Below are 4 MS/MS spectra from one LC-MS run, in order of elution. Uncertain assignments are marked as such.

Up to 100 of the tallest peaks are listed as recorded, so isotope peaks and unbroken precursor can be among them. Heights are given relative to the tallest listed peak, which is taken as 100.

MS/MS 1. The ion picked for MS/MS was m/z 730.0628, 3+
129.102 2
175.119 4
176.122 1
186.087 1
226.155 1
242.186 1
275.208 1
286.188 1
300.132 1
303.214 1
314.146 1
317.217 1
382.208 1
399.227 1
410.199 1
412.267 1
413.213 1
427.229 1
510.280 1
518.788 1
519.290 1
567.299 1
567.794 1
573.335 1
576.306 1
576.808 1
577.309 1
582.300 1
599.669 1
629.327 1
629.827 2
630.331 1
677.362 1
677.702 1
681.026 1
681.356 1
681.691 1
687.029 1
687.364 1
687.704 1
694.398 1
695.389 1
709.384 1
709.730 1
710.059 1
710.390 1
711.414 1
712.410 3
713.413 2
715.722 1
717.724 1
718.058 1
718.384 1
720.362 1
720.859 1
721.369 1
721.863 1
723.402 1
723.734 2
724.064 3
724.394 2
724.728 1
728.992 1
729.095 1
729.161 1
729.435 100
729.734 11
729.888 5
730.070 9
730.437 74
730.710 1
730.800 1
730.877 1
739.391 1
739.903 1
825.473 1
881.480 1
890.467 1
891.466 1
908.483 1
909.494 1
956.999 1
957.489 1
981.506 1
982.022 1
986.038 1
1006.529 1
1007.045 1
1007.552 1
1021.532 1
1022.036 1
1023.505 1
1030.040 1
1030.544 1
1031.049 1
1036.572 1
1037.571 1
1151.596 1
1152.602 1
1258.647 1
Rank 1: KPAEGVQPTKDPNGWGLHKK as its M+1 isotope
Conf.: 99%
Next best: none close
Fragment ions: y1-H2O+ at 129.102, b2+ at 226.155, y2+ at 275.208, int(GVQP) at 382.208, y3+ at 412.267, b10-NH3++ at 510.280, b10++ at 518.788, b10++ M+1 at 519.290, b11-H2O++ at 567.299, b11-NH3++ at 567.794, b11++ at 576.306, b11++ M+1 at 576.808, b11++ M+2 at 577.309, y19+++ at 687.029, y19+++ M+1 at 687.364, y19+++ M+2 at 687.704, b7+ at 710.390, precursor-H2O+++ at 723.734, precursor-NH3+++ at 724.064, precursor-NH3+++ M+1 at 724.394, precursor-NH3+++ M+2 at 724.728, y13++ at 739.391, y7+ at 825.473, y16++ at 881.480, b9-H2O+ at 890.467, b9-H2O+ M+1 at 891.466, b9+ at 908.483, b9+ M+1 at 909.494, b18++ at 956.999, y18++ at 981.506, y19-NH3++ at 1021.532, y19-NH3++ M+1 at 1022.036, y19++ at 1030.040, y19++ M+1 at 1030.544, y19++ M+2 at 1031.049, b10+ at 1036.572, b10+ M+1 at 1037.571, b11+ at 1151.596, b11+ M+1 at 1152.602

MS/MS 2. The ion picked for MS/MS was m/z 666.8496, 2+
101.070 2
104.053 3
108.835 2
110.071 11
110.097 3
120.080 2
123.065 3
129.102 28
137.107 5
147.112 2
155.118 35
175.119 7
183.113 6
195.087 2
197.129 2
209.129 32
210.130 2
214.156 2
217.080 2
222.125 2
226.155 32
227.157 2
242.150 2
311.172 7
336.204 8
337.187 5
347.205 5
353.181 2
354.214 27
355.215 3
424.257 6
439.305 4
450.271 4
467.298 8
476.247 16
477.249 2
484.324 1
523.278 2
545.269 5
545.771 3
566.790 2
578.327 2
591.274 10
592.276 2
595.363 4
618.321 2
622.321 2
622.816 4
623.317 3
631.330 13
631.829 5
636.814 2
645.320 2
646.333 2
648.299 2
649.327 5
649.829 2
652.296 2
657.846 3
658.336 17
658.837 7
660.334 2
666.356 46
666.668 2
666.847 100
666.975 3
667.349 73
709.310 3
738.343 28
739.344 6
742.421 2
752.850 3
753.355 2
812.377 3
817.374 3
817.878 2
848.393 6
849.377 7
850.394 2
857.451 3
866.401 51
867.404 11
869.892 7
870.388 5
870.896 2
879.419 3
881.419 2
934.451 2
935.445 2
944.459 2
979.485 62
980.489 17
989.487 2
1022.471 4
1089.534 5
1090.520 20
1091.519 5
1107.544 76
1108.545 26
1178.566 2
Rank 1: [Delta:H(2)C(2)]-AKQIQFDETAR
Conf.: 75%
Next best: none close
Fragment ions: immonium Q at 101.070, immonium F at 120.080, y1+ at 175.119, b2-NH3+ at 209.129, b2-NH3+ M+1 at 210.130, int(QI-CO) at 214.156, b2+ at 226.155, b2+ M+1 at 227.157, int(QI) at 242.150, b3-H2O+ at 336.204, b3-NH3+ at 337.187, y3+ at 347.205, b3+ at 354.214, b3+ M+1 at 355.215, a4+ at 439.305, b4-NH3+ at 450.271, b4+ at 467.298, y4+ at 476.247, y4+ M+1 at 477.249, y9-H2O++ at 545.269, y9-H2O++ M+1 at 545.771, b5-NH3+ at 578.327, y5+ at 591.274, y5+ M+1 at 592.276, y10++ at 618.321, precursor-H2O++ at 657.846, precursor-NH3++ at 658.336, precursor-NH3++ M+1 at 658.837, precursor++ at 666.847, precursor++ M+1 at 667.349, y6+ at 738.343, y6+ M+1 at 739.344, b6+ at 742.421, y7-H2O+ at 848.393, y7-NH3+ at 849.377, b7+ at 857.451, y7+ at 866.401, y7+ M+1 at 867.404, y8+ at 979.485, y8+ M+1 at 980.489, y9-H2O+ at 1089.534, y9-NH3+ at 1090.520, y9-NH3+ M+1 at 1091.519, y9+ at 1107.544, y9+ M+1 at 1108.545

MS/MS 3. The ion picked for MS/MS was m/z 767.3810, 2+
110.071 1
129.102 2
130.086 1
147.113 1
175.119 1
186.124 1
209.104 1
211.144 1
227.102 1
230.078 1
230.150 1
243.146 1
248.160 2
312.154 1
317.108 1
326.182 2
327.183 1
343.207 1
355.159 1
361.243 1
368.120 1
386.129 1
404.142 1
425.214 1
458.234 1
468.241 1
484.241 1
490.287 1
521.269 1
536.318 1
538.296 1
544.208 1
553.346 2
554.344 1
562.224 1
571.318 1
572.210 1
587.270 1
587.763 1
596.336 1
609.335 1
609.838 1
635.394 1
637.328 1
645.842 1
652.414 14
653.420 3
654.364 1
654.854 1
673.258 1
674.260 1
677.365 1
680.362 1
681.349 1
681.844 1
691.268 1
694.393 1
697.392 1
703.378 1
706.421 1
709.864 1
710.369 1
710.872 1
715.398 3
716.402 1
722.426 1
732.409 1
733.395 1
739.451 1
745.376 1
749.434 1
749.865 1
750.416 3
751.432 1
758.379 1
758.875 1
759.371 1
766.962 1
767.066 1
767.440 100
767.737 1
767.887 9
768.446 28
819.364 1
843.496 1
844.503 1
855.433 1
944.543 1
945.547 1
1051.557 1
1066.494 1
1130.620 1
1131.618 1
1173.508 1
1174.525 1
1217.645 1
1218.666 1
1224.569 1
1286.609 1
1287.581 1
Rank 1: N[Deamidated]GGSSWTKPQEITK
Conf.: 99%
Next best: none close
Fragment ions: y1-H2O+ at 129.102, y1-NH3+ at 130.086, y1+ at 147.113, b3+ at 230.078, y2-H2O+ at 230.150, y2+ at 248.160, b4+ at 317.108, int(PQE) at 355.159, y3+ at 361.243, b5-H2O+ at 386.129, b5+ at 404.142, int(PQEI) at 468.241, y4+ at 490.287, b6-H2O+ at 572.210, b11++ at 587.270, y10++ at 609.335, y10++ M+1 at 609.838, b7-H2O+ at 673.258, b7-H2O+ M+1 at 674.260, y12++ at 681.349, y12++ M+1 at 681.844, b7+ at 691.268, y6-H2O+ at 697.392, y13++ at 709.864, y13++ M+1 at 710.369, y13++ M+2 at 710.872, y6+ at 715.398, y6+ M+1 at 716.402, precursor-H2O++ at 758.379, precursor-NH3++ at 758.875, precursor-NH3++ M+1 at 759.371, b8+ at 819.364, y7+ at 843.496, y7+ M+1 at 844.503, y8+ at 944.543, y8+ M+1 at 945.547, y9+ at 1130.620, y9+ M+1 at 1131.618, b11+ at 1173.508, y10+ at 1217.645, b12+ at 1286.609

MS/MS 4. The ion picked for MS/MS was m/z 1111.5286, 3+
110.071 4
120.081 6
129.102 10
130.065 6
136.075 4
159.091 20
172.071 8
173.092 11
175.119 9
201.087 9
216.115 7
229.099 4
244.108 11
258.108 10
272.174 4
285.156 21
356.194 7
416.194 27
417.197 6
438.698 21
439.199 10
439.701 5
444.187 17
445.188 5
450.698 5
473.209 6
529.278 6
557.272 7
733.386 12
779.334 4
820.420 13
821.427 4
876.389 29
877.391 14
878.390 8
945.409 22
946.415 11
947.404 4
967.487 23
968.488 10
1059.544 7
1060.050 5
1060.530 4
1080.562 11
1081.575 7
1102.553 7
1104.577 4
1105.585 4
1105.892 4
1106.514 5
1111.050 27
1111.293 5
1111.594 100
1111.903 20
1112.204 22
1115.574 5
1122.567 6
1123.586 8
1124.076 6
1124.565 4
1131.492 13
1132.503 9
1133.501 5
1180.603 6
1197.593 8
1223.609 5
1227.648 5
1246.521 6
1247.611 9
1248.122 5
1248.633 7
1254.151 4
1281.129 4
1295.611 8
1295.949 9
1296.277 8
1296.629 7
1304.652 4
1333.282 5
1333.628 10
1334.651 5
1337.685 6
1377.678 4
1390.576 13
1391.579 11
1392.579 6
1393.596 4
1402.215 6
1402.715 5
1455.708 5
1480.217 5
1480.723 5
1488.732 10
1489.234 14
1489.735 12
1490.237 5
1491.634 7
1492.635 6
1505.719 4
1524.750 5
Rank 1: NGLAPLN[Deamidated]CDEHTLEQLQNNFIFSPSSSVTR
Conf.: 35%
Next best: NGLAPLNCDEHTLEQLQNNFIFSPSSSVTR as its M+1 isotope (25%); NGLAPLNCDEHTLEQLQ[Deamidated]NNFIFSPSSSVTR (10%); NGLAPLNCDEHTLEQ[Deamidated]LQNNFIFSPSSSVTR (10%)
The 1 Da shift has two readings: isotope or deamidation.
Fragment ions, assuming the first: immonium H at 110.071, immonium F at 120.081, b2+ at 172.071, y1+ at 175.119, b3+ at 285.156, b4+ at 356.194, y7+ at 733.386, y8+ at 820.420, y8+ M+1 at 821.427, y9+ at 967.487, y9+ M+1 at 968.488, y10+ at 1080.562, y10+ M+1 at 1081.575, y11+ at 1227.648, y13+ at 1455.708, y26-H2O++ at 1480.217, y26-H2O++ M+1 at 1480.723, b14-NH3+ at 1491.634, b14-NH3+ M+1 at 1492.635

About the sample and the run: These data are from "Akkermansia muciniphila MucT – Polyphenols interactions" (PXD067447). The sample material stems from Akkermansia muciniphila ATCC BAA-835. Sample conditions: strain: MucT (ATCC BAA-835); material: cells; medium: basal medium; treatment: vehicle control; time: 21 h. Proteolysis was carried out with trypsin. Acquisition details: instrument Orbitrap Exploris 480, fragmentation HCD.